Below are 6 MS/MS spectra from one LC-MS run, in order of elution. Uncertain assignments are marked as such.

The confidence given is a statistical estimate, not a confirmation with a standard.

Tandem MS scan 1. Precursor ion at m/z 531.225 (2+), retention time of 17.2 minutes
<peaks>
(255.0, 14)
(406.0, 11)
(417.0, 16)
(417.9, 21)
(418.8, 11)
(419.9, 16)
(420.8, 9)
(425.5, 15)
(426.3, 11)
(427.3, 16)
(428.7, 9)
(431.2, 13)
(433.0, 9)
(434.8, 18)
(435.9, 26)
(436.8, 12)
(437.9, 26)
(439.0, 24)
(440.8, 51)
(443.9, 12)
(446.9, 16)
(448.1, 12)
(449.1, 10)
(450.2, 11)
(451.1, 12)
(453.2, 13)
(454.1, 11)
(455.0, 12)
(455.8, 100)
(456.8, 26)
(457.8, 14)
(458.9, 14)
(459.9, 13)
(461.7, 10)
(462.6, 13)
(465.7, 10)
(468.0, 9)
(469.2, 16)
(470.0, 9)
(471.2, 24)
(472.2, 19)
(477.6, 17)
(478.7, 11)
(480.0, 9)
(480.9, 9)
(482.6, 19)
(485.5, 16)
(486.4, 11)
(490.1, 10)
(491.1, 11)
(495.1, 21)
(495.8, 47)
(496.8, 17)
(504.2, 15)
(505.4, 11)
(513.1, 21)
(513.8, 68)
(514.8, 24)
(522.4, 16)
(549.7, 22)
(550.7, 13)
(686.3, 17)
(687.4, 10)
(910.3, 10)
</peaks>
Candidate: no peptide assigned

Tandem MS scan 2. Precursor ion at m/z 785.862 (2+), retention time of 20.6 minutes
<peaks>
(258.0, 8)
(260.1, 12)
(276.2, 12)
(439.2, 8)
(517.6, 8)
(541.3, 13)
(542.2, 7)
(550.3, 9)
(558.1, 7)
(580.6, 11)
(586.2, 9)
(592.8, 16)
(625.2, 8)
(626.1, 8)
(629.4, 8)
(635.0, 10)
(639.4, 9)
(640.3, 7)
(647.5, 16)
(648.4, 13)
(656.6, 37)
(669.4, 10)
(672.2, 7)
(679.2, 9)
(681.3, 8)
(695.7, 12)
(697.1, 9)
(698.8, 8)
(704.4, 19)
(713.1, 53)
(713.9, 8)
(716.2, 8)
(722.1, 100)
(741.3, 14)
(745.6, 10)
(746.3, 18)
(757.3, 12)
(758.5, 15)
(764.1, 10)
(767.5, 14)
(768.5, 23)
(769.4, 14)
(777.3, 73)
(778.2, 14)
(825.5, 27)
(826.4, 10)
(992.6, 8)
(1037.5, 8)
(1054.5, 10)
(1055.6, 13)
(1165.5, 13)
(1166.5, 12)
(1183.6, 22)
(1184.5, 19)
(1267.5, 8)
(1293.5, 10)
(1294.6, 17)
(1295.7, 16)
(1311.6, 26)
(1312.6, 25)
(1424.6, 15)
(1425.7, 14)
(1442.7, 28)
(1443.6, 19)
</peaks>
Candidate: KMQENDRETYEK (confidence 0.99)
Formula: C64H103N19O25S | Explained intensity: 56% | Bonds covered: 9 of 11
Annotation:
<peaks>
(258.0, 8) <?>
(260.1, 12) <b2>
(276.2, 12) <y2>
(439.2, 8) <y3>
(517.6, 8) <?>
(541.3, 13) <?>
(542.2, 7) <?>
(550.3, 9) <?>
(558.1, 7) <?>
(580.6, 11) <?>
(586.2, 9) <?>
(592.8, 16) <?>
(625.2, 8) <?>
(626.1, 8) <?>
(629.4, 8) <?>
(635.0, 10) <?>
(639.4, 9) <?>
(640.3, 7) <?>
(647.5, 16) <?>
(648.4, 13) <?>
(656.6, 37) <y10++>
(669.4, 10) <y5>
(672.2, 7) <?>
(679.2, 9) <?>
(681.3, 8) <?>
(695.7, 12) <?>
(697.1, 9) <?>
(698.8, 8) <?>
(704.4, 19) <?>
(713.1, 53) <b11++ or y11-H2O++>
(713.9, 8) <?>
(716.2, 8) <?>
(722.1, 100) <y11++>
(741.3, 14) <?>
(745.6, 10) <?>
(746.3, 18) <b6>
(757.3, 12) <?>
(758.5, 15) <?>
(764.1, 10) <?>
(767.5, 14) <?>
(768.5, 23) <?>
(769.4, 14) <?>
(777.3, 73) <prec-H2O++>
(778.2, 14) <?>
(825.5, 27) <y6>
(826.4, 10) <y6 iso1>
(992.6, 8) <?>
(1037.5, 8) <y8-NH3>
(1054.5, 10) <y8>
(1055.6, 13) <?>
(1165.5, 13) <?>
(1166.5, 12) <?>
(1183.6, 22) <y9>
(1184.5, 19) <y9 iso1>
(1267.5, 8) <a10>
(1293.5, 10) <?>
(1294.6, 17) <y10-NH3>
(1295.7, 16) <?>
(1311.6, 26) <y10>
(1312.6, 25) <y10 iso1>
(1424.6, 15) <b11>
(1425.7, 14) <b11 iso1>
(1442.7, 28) <y11>
(1443.6, 19) <y11 iso1>
</peaks>

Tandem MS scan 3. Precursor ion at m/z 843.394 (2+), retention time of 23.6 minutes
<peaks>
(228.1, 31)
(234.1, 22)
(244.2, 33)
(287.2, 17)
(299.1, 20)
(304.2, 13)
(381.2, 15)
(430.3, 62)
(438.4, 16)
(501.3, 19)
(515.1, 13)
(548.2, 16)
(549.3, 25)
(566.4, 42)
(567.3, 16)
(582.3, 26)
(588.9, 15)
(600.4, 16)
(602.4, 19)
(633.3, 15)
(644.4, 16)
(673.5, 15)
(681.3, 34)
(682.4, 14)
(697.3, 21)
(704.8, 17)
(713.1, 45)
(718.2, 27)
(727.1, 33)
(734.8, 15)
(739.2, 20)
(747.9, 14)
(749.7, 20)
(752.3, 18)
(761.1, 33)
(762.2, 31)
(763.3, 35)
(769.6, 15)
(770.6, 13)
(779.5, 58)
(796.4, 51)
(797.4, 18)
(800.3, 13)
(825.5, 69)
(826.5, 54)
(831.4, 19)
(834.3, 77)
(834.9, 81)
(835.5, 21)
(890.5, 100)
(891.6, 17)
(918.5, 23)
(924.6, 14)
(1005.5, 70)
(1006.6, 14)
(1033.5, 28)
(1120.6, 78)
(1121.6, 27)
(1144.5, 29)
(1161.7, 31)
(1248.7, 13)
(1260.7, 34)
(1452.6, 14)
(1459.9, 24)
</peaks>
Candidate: YFSGLLDAWEEAER (confidence 0.30) / FRAEEEKNDQGFSK as its M+1 isotope (confidence 0.25)
Annotation (top candidate):
<peaks>
(228.1, 31) <?>
(234.1, 22) <?>
(244.2, 33) <?>
(287.2, 17) <y2-NH3>
(299.1, 20) <?>
(304.2, 13) <y2>
(381.2, 15) <?>
(430.3, 62) <?>
(438.4, 16) <?>
(501.3, 19) <?>
(515.1, 13) <?>
(548.2, 16) <?>
(549.3, 25) <?>
(566.4, 42) <?>
(567.3, 16) <?>
(582.3, 26) <?>
(588.9, 15) <?>
(600.4, 16) <?>
(602.4, 19) <?>
(633.3, 15) <y5>
(644.4, 16) <?>
(673.5, 15) <?>
(681.3, 34) <b6>
(682.4, 14) <b6 iso1>
(697.3, 21) <?>
(704.8, 17) <?>
(713.1, 45) <?>
(718.2, 27) <?>
(727.1, 33) <?>
(734.8, 15) <?>
(739.2, 20) <?>
(747.9, 14) <?>
(749.7, 20) <?>
(752.3, 18) <?>
(761.1, 33) <?>
(762.2, 31) <?>
(763.3, 35) <?>
(769.6, 15) <?>
(770.6, 13) <?>
(779.5, 58) <?>
(796.4, 51) <b7>
(797.4, 18) <b7 iso1>
(800.3, 13) <?>
(825.5, 69) <?>
(826.5, 54) <?>
(831.4, 19) <?>
(834.3, 77) <prec-H2O++>
(834.9, 81) <?>
(835.5, 21) <?>
(890.5, 100) <y7>
(891.6, 17) <y7 iso1>
(918.5, 23) <?>
(924.6, 14) <?>
(1005.5, 70) <y8>
(1006.6, 14) <y8 iso1>
(1033.5, 28) <?>
(1120.6, 78) <?>
(1121.6, 27) <?>
(1144.5, 29) <?>
(1161.7, 31) <?>
(1248.7, 13) <?>
(1260.7, 34) <?>
(1452.6, 14) <?>
(1459.9, 24) <?>
</peaks>

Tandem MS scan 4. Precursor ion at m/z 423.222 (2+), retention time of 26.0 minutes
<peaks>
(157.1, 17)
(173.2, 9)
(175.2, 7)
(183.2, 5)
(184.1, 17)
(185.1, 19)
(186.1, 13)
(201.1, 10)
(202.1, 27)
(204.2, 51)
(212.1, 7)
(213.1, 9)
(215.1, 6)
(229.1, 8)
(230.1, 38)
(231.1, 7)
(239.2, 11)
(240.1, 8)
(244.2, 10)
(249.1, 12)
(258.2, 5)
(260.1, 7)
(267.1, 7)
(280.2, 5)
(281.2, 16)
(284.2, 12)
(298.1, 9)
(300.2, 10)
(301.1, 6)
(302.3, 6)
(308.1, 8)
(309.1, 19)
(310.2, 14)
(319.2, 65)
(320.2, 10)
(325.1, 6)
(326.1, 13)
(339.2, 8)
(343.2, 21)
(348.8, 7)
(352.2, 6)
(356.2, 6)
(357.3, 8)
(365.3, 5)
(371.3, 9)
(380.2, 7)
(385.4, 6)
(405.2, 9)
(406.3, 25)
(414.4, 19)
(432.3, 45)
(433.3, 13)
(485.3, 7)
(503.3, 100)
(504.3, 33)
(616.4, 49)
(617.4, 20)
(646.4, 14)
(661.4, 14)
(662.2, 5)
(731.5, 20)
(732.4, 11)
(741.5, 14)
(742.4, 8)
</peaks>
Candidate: NDLAIDGK (confidence 0.95)
Formula: C35H60N10O14 | Explained intensity: 56% | Bonds covered: 6 of 7
Annotation:
<peaks>
(157.1, 17) <?>
(173.2, 9) <?>
(175.2, 7) <?>
(183.2, 5) <?>
(184.1, 17) <?>
(185.1, 19) <?>
(186.1, 13) <?>
(201.1, 10) <?>
(202.1, 27) <a2>
(204.2, 51) <y2>
(212.1, 7) <b2-H2O>
(213.1, 9) <b2-NH3>
(215.1, 6) <?>
(229.1, 8) <?>
(230.1, 38) <b2>
(231.1, 7) <?>
(239.2, 11) <?>
(240.1, 8) <?>
(244.2, 10) <?>
(249.1, 12) <?>
(258.2, 5) <?>
(260.1, 7) <?>
(267.1, 7) <?>
(280.2, 5) <?>
(281.2, 16) <?>
(284.2, 12) <?>
(298.1, 9) <?>
(300.2, 10) <?>
(301.1, 6) <?>
(302.3, 6) <?>
(308.1, 8) <?>
(309.1, 19) <?>
(310.2, 14) <?>
(319.2, 65) <y3>
(320.2, 10) <?>
(325.1, 6) <b3-H2O>
(326.1, 13) <b3-NH3>
(339.2, 8) <?>
(343.2, 21) <b3>
(348.8, 7) <?>
(352.2, 6) <?>
(356.2, 6) <?>
(357.3, 8) <?>
(365.3, 5) <?>
(371.3, 9) <?>
(380.2, 7) <?>
(385.4, 6) <?>
(405.2, 9) <?>
(406.3, 25) <?>
(414.4, 19) <prec-H2O++>
(432.3, 45) <y4>
(433.3, 13) <y4 iso1>
(485.3, 7) <y5-H2O>
(503.3, 100) <y5>
(504.3, 33) <y5 iso1>
(616.4, 49) <y6>
(617.4, 20) <y6 iso1>
(646.4, 14) <?>
(661.4, 14) <?>
(662.2, 5) <?>
(731.5, 20) <y7>
(732.4, 11) <y7 iso1>
(741.5, 14) <?>
(742.4, 8) <?>
</peaks>

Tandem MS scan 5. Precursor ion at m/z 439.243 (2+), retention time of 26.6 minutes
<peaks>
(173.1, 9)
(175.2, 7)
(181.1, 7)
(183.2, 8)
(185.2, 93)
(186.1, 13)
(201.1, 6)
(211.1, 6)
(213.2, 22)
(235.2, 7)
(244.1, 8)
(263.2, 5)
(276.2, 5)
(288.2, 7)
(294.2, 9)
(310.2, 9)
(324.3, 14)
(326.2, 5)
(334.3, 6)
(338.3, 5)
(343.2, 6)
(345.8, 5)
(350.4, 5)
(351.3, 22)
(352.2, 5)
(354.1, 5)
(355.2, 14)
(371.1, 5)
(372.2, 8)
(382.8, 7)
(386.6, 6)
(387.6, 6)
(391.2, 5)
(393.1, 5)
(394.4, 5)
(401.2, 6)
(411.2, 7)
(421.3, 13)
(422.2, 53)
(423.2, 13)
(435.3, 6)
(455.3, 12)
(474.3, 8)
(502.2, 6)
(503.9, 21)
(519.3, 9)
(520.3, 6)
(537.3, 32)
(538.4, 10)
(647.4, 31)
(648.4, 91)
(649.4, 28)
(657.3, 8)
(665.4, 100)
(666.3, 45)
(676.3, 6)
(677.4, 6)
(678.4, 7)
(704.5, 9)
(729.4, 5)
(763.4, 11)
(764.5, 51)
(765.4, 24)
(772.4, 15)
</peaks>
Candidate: LVQDAGFK (confidence 0.95)
Formula: C40H64N10O12 | Explained intensity: 64% | Bonds covered: 6 of 7
Annotation:
<peaks>
(173.1, 9) <?>
(175.2, 7) <?>
(181.1, 7) <?>
(183.2, 8) <?>
(185.2, 93) <a2>
(186.1, 13) <?>
(201.1, 6) <?>
(211.1, 6) <?>
(213.2, 22) <b2>
(235.2, 7) <?>
(244.1, 8) <?>
(263.2, 5) <?>
(276.2, 5) <y2-H2O>
(288.2, 7) <?>
(294.2, 9) <y2>
(310.2, 9) <?>
(324.3, 14) <b3-NH3 or y6-H2O++>
(326.2, 5) <?>
(334.3, 6) <y3-NH3>
(338.3, 5) <?>
(343.2, 6) <?>
(345.8, 5) <?>
(350.4, 5) <?>
(351.3, 22) <y3>
(352.2, 5) <y3 iso1>
(354.1, 5) <?>
(355.2, 14) <?>
(371.1, 5) <?>
(372.2, 8) <?>
(382.8, 7) <y7++>
(386.6, 6) <?>
(387.6, 6) <?>
(391.2, 5) <?>
(393.1, 5) <?>
(394.4, 5) <?>
(401.2, 6) <?>
(411.2, 7) <?>
(421.3, 13) <?>
(422.2, 53) <y4>
(423.2, 13) <y4 iso1>
(435.3, 6) <?>
(455.3, 12) <?>
(474.3, 8) <?>
(502.2, 6) <?>
(503.9, 21) <?>
(519.3, 9) <y5-H2O>
(520.3, 6) <?>
(537.3, 32) <y5>
(538.4, 10) <y5 iso1>
(647.4, 31) <?>
(648.4, 91) <y6-NH3>
(649.4, 28) <y6-NH3 iso1>
(657.3, 8) <?>
(665.4, 100) <y6>
(666.3, 45) <y6 iso1>
(676.3, 6) <?>
(677.4, 6) <?>
(678.4, 7) <?>
(704.5, 9) <?>
(729.4, 5) <?>
(763.4, 11) <?>
(764.5, 51) <y7>
(765.4, 24) <y7 iso1>
(772.4, 15) <?>
</peaks>

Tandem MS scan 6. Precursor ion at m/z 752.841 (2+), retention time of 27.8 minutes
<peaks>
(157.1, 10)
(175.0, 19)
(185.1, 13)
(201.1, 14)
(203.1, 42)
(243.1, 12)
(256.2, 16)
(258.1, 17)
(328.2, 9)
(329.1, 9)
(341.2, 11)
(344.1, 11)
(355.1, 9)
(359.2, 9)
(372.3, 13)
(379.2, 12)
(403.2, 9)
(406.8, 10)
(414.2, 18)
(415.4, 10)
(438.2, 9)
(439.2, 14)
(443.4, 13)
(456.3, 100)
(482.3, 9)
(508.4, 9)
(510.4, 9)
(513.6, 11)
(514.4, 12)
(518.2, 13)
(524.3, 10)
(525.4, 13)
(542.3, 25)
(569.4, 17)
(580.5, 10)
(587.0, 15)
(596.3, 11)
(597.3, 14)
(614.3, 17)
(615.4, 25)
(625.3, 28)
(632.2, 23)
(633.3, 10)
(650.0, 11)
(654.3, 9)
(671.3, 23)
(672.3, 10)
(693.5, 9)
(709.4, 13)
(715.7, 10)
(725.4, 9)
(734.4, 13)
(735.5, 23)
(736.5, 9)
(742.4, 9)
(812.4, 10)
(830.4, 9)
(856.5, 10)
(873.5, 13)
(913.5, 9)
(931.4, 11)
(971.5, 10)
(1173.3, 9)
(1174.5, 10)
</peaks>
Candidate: TTAEDNPTTNQEAI (confidence 0.98)
Formula: C60H97N17O28 | Explained intensity: 23% | Bonds covered: 5 of 13
Annotation:
<peaks>
(157.1, 10) <?>
(175.0, 19) <a2>
(185.1, 13) <b2-H2O or y2-H2O>
(201.1, 14) <?>
(203.1, 42) <y2 or b2>
(243.1, 12) <?>
(256.2, 16) <b3-H2O>
(258.1, 17) <?>
(328.2, 9) <?>
(329.1, 9) <?>
(341.2, 11) <?>
(344.1, 11) <?>
(355.1, 9) <?>
(359.2, 9) <?>
(372.3, 13) <?>
(379.2, 12) <?>
(403.2, 9) <b4>
(406.8, 10) <?>
(414.2, 18) <?>
(415.4, 10) <?>
(438.2, 9) <?>
(439.2, 14) <?>
(443.4, 13) <?>
(456.3, 100) <?>
(482.3, 9) <?>
(508.4, 9) <?>
(510.4, 9) <?>
(513.6, 11) <?>
(514.4, 12) <?>
(518.2, 13) <b5>
(524.3, 10) <?>
(525.4, 13) <?>
(542.3, 25) <?>
(569.4, 17) <?>
(580.5, 10) <?>
(587.0, 15) <?>
(596.3, 11) <?>
(597.3, 14) <?>
(614.3, 17) <b6-H2O>
(615.4, 25) <?>
(625.3, 28) <?>
(632.2, 23) <b6>
(633.3, 10) <b6 iso1>
(650.0, 11) <?>
(654.3, 9) <?>
(671.3, 23) <?>
(672.3, 10) <?>
(693.5, 9) <?>
(709.4, 13) <?>
(715.7, 10) <?>
(725.4, 9) <?>
(734.4, 13) <?>
(735.5, 23) <?>
(736.5, 9) <?>
(742.4, 9) <?>
(812.4, 10) <b8-H2O>
(830.4, 9) <b8>
(856.5, 10) <?>
(873.5, 13) <y8>
(913.5, 9) <b9-H2O>
(931.4, 11) <b9>
(971.5, 10) <?>
(1173.3, 9) <?>
(1174.5, 10) <?>
</peaks>

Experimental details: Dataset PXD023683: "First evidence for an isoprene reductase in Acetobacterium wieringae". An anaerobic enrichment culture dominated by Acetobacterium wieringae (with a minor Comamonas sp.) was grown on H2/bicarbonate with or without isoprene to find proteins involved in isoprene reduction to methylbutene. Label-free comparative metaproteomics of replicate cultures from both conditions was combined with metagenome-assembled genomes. Sample conditions: organism: enrichment culture (Acetobacterium wieringae and Comamonas sp.); material: cells; medium: H2/bicarbonate minimal medium; treatment: isoprene; time: 10 days. Digestion of the proteins employed trypsin. Spectra from Orbitrap Fusion Lumos, fragmentation method HCD. The fragment scans are low resolution (about ±0.5 m/z).